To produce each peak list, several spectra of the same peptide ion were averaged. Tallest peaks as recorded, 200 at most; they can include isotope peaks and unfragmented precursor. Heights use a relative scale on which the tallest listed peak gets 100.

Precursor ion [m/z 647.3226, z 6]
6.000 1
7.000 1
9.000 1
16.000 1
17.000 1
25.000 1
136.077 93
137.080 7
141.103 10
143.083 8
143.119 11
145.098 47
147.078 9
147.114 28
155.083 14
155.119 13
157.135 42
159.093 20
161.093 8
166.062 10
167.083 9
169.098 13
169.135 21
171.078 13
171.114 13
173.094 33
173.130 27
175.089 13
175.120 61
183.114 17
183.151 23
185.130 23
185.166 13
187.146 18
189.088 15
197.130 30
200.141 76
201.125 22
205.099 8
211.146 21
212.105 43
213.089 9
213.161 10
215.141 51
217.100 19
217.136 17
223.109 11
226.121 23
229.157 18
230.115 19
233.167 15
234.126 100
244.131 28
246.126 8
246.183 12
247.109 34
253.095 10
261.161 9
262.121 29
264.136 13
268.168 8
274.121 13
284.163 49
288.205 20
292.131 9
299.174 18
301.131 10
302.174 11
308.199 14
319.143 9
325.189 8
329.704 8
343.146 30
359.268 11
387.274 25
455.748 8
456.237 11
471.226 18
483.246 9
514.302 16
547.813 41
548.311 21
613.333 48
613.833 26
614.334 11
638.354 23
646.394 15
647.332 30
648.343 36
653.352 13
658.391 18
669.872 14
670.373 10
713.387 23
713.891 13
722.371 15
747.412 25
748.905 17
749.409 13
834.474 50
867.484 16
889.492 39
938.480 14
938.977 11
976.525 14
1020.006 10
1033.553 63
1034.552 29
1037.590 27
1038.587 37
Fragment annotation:
imm(Y)	136.077
imm(Y) isotope	137.080
y1	175.120
a2	247.109
y2	288.205
internal ALN	299.174
y5++	329.704
y3	387.274
y7++	455.748
b4-H2O	471.226
y9++	547.813
y9++ isotope	548.311
y10++	613.333
y10++ isotope	613.833
y10++ 2nd isotope	614.334
precursor^6	647.332
y5	658.391
y11++	669.872
y11++ isotope	670.373
y12++	713.387
y12++ isotope	713.891
y13++	748.905
y13++ isotope	749.409
y16++	938.480
y16++ isotope	938.977
y17++	1020.006
Proposed peptide: Q(pyro)YITALNIIHYM(ox)HDKYSYEASLMALHDRDVIR (0.90)
PTMs: cyclisation to pyroglutamate on Q1 and oxidation on M12; Protein match: Formate acetyltransferase 1 (pflB, P09373); Order not fixed by the main ion series: Q1-K15, S17-E19, A24-L25, H26-D27, R28-D29

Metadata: The sample material stems from Escherichia coli. Which fragmentation method? HCD.